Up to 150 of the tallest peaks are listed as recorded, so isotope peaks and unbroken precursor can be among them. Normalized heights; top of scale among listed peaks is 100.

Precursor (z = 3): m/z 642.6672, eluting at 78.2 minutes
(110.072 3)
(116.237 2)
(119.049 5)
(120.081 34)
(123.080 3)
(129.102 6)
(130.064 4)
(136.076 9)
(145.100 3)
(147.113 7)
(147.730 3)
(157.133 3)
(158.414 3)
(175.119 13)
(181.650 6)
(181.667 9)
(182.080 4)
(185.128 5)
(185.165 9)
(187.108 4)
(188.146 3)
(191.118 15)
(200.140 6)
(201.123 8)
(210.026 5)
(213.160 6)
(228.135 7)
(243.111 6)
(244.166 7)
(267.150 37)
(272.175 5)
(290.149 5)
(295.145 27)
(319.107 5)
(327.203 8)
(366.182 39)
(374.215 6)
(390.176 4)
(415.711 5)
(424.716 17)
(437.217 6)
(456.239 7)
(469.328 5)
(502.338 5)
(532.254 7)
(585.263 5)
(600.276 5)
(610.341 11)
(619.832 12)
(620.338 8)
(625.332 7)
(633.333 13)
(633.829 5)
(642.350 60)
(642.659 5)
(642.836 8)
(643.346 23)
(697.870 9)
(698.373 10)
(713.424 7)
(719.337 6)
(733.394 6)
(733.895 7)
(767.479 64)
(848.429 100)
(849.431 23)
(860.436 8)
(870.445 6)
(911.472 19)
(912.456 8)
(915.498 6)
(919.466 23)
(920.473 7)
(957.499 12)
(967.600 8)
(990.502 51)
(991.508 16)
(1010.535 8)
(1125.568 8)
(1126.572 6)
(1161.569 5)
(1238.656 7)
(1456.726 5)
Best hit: AFNQAGVLDVSDVHVAQR, high
PTMs: none | Precursor mass error: +2.2 ppm | Share of listed intensity explained: 23% | Backbone bonds with an ion: 9 of 17 | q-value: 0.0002 | Protein match: RecBCD enzyme subunit RecD (recD, P9WHJ1) | Protein positions: 18-35 | Order taken from the database: A1-Q4, G6-V7, S11-V13, H14-V15, A16-Q17
Matched peaks:
110.072 → imm(H)
120.081 → imm(F)
175.119 → y1
191.118 → a2
228.135 → int. AGV
374.215 → y3
390.176 → int. FNQ
456.239 → y8++
532.254 → b5
610.341 → y5
619.832 → y11++
620.338 → y11++ iso1
697.870 → y13++
698.373 → y13++ iso1
733.394 → y14++
733.895 → y14++ iso1
911.472 → y8
919.466 → y17-NH3++
1010.535 → y9
1125.568 → y10
1126.572 → y10 iso1
1238.656 → y11
Likely also present: NGM[Oxidation]SIPPALTLR (2+), giving b3 319.107, y4 502.338, y7 767.479, y9 967.600

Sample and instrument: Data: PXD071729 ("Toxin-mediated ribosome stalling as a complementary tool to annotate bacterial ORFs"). The sample was sourced from Mycobacterium tuberculosis H37Rv. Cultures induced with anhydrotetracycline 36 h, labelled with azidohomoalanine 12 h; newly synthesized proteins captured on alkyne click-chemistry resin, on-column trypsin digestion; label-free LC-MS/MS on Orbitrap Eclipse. Proteins were cut into peptides with trypsin. The measurements were made on Orbitrap Eclipse.